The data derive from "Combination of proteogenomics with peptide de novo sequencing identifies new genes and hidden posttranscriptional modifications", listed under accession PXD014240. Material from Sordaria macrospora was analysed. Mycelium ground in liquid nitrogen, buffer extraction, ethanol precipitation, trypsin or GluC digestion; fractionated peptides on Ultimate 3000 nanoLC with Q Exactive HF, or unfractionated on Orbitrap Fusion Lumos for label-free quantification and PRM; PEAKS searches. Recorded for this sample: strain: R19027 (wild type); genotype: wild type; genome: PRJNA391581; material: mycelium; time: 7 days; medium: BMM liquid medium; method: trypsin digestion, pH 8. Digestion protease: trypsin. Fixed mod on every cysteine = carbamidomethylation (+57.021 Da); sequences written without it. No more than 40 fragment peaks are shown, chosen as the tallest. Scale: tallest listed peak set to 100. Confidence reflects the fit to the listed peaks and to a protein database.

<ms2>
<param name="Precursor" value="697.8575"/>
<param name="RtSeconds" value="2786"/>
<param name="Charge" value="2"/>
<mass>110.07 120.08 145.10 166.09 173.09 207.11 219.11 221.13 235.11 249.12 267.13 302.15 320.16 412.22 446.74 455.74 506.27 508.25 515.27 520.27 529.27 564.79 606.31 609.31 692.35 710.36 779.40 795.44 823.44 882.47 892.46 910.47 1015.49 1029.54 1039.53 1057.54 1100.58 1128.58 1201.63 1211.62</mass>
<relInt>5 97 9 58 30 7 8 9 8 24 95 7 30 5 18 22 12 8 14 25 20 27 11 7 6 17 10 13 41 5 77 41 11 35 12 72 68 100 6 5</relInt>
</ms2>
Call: ISRHDTLSFATF, 45%; ISHRDTLSFATF, 25%
Two adjacent residues could be the other way round.
Precursor neutral mass: 1393.700 Da
What each peak is (first sequence):
b10 1128.58
F immonium 120.08
y2 267.13
b8-H2O 892.46
b9 1057.54
a10 1100.58
y1 166.09
b8 910.47
b7 823.44
a9 1029.54
int AT 173.09
y3-H2O 320.16
b10++ 564.79
b9-H2O++ 520.27
y2-H2O 249.12
b8++ 455.74
b9++ 529.27
b8-H2O++ 446.74
b6 710.36
a7 795.44
b9-H2O 1039.53
b11-H2O++ 606.31
int AT-CO 145.10
int SF 235.11
int FA 219.11
int SF-CO 207.11
b5 609.31
b6-H2O 692.35
b7++ 412.22
b11-H2O 1211.62
H immonium 110.07
a8 882.47